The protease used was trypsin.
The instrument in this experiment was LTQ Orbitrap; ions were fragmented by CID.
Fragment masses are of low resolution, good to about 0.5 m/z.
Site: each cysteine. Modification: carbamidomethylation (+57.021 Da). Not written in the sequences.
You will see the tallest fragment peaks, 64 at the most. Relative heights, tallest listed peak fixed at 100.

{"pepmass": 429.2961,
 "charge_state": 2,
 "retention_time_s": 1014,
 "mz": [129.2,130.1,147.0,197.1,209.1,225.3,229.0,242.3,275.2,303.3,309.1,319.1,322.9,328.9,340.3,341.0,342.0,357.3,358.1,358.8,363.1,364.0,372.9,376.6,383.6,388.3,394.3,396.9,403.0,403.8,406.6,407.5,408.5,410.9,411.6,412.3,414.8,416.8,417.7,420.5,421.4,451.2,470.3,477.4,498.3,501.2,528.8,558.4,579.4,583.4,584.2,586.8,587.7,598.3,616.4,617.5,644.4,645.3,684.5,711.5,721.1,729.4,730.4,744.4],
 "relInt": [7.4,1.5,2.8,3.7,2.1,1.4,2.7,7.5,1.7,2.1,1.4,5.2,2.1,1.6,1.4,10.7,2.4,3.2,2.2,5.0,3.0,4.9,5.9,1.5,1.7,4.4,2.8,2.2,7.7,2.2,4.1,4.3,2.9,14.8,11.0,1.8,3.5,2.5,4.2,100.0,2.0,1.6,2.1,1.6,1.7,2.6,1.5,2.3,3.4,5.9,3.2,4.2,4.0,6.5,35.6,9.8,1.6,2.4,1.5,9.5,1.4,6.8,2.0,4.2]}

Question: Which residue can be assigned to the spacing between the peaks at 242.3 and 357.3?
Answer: Observed 115.0, residue mass 115.0, matched to aspartate (D).

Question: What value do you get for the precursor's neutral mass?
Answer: The m/z less the proton mass (1.00728), all multiplied by 2, is 856.578 Da.

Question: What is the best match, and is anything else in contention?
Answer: LKDLIKK (confidence 0.99)

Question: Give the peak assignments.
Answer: 147.0: y1, 275.2: y2, 388.3: y3, 616.4: y5, 242.3: b2, 357.3: b3, 470.3: b4, 583.4: b5, 711.5: b6, 598.3: y5-H2O, 420.5: precursor-H2O^2, 617.5: y5 M+1

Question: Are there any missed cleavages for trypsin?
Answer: Uncut after K2 and K6; total 2.